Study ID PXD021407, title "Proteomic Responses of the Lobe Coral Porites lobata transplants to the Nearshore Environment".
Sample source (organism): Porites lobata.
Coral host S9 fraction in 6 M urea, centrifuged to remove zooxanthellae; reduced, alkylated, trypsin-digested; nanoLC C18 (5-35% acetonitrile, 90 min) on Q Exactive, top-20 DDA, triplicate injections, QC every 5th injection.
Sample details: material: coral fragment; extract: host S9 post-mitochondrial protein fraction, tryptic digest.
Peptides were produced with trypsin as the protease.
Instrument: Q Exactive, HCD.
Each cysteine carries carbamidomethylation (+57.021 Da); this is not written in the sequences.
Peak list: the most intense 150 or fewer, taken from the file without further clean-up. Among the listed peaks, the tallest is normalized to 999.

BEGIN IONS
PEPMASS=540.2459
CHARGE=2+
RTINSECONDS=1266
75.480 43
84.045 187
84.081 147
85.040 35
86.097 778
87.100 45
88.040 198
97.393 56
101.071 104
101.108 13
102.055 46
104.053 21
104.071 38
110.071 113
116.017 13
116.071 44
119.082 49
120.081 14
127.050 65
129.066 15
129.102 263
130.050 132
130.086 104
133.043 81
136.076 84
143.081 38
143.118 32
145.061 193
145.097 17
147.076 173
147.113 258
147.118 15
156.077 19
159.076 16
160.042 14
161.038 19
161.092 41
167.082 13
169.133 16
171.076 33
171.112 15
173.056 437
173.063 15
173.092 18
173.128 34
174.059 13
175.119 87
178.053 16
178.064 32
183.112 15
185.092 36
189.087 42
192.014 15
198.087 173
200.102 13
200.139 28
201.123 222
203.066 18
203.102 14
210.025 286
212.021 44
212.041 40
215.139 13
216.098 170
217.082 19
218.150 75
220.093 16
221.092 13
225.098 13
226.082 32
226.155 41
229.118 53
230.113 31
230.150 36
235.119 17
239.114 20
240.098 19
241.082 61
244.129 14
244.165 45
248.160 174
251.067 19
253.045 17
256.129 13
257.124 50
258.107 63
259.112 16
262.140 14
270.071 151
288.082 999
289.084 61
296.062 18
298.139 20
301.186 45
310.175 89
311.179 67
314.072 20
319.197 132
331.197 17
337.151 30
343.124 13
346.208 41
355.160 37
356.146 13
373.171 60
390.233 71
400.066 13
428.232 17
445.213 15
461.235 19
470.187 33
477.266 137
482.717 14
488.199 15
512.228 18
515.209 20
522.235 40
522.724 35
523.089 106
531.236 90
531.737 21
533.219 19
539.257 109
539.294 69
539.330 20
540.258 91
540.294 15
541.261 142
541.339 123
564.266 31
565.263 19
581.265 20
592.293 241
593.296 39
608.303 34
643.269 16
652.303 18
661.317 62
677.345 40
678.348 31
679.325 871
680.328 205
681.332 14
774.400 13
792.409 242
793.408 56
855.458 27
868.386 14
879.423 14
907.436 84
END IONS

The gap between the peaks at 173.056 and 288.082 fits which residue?
Taking the difference yields 115.026, in agreement with aspartate (D), residue mass 115.027.

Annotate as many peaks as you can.
147.113 [y1 +K]; 248.160 [y2 +T]; 319.197 [y3 +A]; 390.233 [y4 +A]; 477.266 [y5 +S]; 592.293 [y6 +D]; 679.325 [y7 +S]; 792.409 [y8 +L]; 907.436 [y9 +D]; 173.056 [b2 +DG]; 288.082 [b3 +D]; 488.199 [b5 +LS]; 129.102 [y1-H2O]; 130.086 [y1-NH3]; 230.150 [y2-H2O]; 301.186 [y3-H2O]; 661.317 [y7-H2O]; 774.400 [y8-H2O]; 445.213 [y9-H2O²⁺]; 270.071 [b3-H2O]; 470.187 [b5-H2O]; 88.040 [a1]; 145.061 [a2]; 531.236 [p-H2O²⁺]; 143.081 [internal AA]; 145.097 [internal AT-CO]; 159.076 [internal SA]; 173.092 [internal AT]; 173.128 [internal LS-CO]; 183.112 [internal LS-H2O]; 201.123 [internal LS]; 203.066 [internal SD]; 229.118 [internal DL]; 230.113 [internal SAA]; 244.129 [internal AAT]; 373.171 [internal GDLS]; 84.081 [imm K-NH3]; 86.097 [imm L/I]; 101.108 [imm K]; 87.100 [imm L/I iso1]; 289.084 [b3 iso1]; 531.737 [p-H2O²⁺ iso1]; 593.296 [y6 iso1]; 680.328 [y7 iso1]; 681.332 [y7 iso2]; 793.408 [y8 iso1]

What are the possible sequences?
DGDLSDSAATK
Certainty: almost certain
Other contenders: -

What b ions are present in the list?
b2, b3 and b5.

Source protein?
GDP-L-fucose synthase (PLOB_00002799, A0ABN8N9X6), residues 42 to 52.

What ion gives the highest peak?
m/z: 288.082 | Ion: b3 | Description: the first 3 residues (DGD), charge 1+

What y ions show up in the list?
y1, y2, y3, y4, y5, y6, y7, y8 and y9.